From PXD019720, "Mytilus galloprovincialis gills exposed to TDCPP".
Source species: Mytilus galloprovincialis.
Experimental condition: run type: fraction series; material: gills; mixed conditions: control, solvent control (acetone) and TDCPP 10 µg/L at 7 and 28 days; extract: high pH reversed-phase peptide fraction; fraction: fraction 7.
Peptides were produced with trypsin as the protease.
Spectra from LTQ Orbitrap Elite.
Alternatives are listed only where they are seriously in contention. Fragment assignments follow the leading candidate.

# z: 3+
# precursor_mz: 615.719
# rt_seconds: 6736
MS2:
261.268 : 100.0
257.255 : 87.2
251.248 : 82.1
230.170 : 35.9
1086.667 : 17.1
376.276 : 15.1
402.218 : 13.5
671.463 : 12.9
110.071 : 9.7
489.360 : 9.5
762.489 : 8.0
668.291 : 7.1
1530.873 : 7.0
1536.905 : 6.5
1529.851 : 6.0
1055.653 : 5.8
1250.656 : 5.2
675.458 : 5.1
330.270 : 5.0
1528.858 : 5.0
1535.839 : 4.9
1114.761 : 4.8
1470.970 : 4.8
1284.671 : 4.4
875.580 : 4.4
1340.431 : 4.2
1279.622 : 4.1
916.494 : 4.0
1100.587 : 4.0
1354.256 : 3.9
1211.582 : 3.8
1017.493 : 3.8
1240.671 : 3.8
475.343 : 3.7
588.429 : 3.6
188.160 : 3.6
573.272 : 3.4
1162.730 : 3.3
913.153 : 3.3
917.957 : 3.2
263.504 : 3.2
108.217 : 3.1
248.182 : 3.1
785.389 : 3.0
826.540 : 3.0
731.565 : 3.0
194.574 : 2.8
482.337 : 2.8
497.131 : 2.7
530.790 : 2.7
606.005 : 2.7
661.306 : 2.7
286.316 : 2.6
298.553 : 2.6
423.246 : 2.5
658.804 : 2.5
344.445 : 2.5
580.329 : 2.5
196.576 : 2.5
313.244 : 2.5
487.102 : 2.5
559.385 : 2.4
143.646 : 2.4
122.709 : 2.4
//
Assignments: 376.276 (y1+ +K[TMT6plex]); 489.360 (y2+ +L); 588.429 (y3+ +V); 675.458 (y4+ +S); 762.489 (y5+ +S); 875.580 (y6+ +L); 1086.667 (y8+ +PN); 402.218 (b2+ +[TMT6plex]-GD); 230.170 (tag ion)
Sequence: [TMT6plex]-GDK[TMT6plex]PNLSSVLK[TMT6plex] - 90%
PTMs: a TMT 6/10/11-plex tag on the N-terminus, a TMT 6/10/11-plex tag on K3 and a TMT 6/10/11-plex tag on K11 | Formula: C74[13C]12H148N17[15N]3O23 | Bond coverage: 8 of 10 | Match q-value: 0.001